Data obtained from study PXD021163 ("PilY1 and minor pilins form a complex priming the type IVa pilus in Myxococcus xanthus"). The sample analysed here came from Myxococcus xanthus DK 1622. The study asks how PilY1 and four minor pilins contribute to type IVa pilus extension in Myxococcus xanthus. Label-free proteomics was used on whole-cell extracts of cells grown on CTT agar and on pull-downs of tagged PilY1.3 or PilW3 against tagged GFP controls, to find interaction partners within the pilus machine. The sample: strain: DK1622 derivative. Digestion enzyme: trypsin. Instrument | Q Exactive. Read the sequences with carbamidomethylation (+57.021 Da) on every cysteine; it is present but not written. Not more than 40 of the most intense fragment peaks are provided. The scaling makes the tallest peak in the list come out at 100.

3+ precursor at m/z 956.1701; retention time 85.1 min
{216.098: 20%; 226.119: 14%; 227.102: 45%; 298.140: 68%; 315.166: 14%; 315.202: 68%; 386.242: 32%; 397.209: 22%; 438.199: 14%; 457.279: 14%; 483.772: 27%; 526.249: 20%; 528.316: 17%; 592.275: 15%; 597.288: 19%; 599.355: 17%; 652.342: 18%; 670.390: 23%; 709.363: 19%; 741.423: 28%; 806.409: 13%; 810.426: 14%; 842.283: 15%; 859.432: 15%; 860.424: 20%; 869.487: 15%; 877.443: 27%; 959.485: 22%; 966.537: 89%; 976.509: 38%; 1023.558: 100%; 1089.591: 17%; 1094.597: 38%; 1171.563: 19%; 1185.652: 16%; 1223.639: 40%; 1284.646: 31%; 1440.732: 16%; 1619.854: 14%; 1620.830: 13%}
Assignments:
  315.202 y3
  386.242 y4
  457.279 y5
  528.316 y6
  599.355 y7
  670.390 y8
  741.423 y9
  869.487 y11
  966.537 y12
  483.772 y12^2+
  1023.558 y13
  1094.597 y14
  1223.639 y15
  1619.854 y19
  810.426 y19^2+
  216.098 b2
  315.166 b3
  592.275 b5
  806.409 b7
  877.443 b8
  976.509 b9
  1089.591 b10
  298.140 b3-17
  859.432 b8-18
  860.424 b8-17
  959.485 b9-17
  226.119 int(AGP)
  227.102 int(PE)
  397.209 int(PEAV)
  526.249 int(PEAVE)
  597.288 int(PEAVEA)
Plausible peptides: {"TNVNYTLAVISAPEAVEAGPGAAAAAAAPAK": "99%"}
Mods: none
Molecular formula: C126H204N34O42
Error: +0.4 ppm
Intensity explained: 85%
Backbone bonds with an ion: 20 of 30
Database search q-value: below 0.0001
From protein: Large ribosomal subunit protein bL25 (rplY, Q1D293)
Location: 174-204
Protein's organism: Myxococcus xanthus
Neutral mass: 2865.488 Da
Residues whose order the peaks leave open: T1-N2, N4-Y5, T6-L7, S11-A12, P13-V16, G21-A22, P29-K31